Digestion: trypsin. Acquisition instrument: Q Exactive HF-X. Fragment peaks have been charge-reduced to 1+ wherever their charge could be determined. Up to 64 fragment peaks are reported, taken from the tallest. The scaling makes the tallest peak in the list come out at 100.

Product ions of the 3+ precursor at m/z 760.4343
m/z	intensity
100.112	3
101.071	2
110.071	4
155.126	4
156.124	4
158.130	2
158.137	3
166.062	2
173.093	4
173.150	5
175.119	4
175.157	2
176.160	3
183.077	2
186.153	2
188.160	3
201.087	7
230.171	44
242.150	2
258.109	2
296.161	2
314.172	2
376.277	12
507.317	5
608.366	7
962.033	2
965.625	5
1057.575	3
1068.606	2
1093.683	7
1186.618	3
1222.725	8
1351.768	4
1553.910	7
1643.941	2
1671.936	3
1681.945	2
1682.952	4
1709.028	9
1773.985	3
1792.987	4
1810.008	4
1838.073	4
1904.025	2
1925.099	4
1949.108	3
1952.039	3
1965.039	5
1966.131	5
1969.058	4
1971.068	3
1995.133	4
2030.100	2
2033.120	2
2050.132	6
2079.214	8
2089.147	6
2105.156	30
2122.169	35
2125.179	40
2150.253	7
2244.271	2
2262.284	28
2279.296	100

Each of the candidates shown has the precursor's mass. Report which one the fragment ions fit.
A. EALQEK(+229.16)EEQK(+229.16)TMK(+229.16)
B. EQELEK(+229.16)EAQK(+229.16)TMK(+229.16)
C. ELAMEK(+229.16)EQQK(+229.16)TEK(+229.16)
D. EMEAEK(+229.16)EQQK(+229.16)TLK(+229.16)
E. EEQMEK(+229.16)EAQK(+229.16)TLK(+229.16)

Which one? A, EALQEK(+229.16)EEQK(+229.16)TMK(+229.16).

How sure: high
Fragment assignments:
376.277,y1
507.317,y2
608.366,y3
965.625,y4
1093.683,y5
1222.725,y6
1351.768,y7
1709.028,y8
1838.073,y9
1966.131,y10
2079.214,y11
2150.253,y12
201.087,b2
314.172,b3
1057.575,b7
1186.618,b8
1671.936,b10
1904.025,b12
1949.108,y10-NH3
183.077,b2-H2O
296.161,b3-H2O
173.093,a2
1643.941,a10
2279.296,precursor
101.071,immonium Q
230.171,cleaved tag